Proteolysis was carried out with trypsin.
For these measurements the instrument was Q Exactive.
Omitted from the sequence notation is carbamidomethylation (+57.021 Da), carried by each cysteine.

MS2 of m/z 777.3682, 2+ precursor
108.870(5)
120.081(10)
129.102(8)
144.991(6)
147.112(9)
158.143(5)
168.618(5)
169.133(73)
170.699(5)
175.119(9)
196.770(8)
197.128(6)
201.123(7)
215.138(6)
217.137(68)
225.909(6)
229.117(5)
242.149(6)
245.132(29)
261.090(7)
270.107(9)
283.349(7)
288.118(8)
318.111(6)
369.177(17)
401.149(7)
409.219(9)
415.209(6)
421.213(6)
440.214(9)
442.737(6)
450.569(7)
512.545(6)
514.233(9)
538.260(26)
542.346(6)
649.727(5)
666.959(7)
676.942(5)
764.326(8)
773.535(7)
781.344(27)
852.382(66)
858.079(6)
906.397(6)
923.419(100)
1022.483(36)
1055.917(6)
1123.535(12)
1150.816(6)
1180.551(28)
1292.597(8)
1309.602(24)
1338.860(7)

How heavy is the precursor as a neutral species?
1552.722 Da; that is (m/z − 1.00728) times 2.

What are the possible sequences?
LMEGTVAAQDEFSR - 0.99

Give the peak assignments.
175.119  y1
409.219  y3
538.260  y4
781.344  y6
852.382  y7
923.419  y8
1022.483  y9
1123.535  y10
1180.551  y11
1309.602  y12
245.132  b2
1292.597  b12
764.326  y6-NH3
906.397  y8-NH3
514.233  b5-H2O
217.137  a2
201.123  TV internal
242.149  VAA internal
261.090  ME internal
270.107  EGT-H2O internal
288.118  EGT internal
318.111  MEG internal
120.081  F immonium

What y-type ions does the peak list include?
y1, y3, y4, y6, y7, y8, y9, y10, y11 and y12.

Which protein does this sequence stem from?
Tyrosine-protein kinase (LOC127351478, A0A8C4I9G0), residues 184 to 197.

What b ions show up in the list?
b2 and b12.

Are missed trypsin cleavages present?
There are none.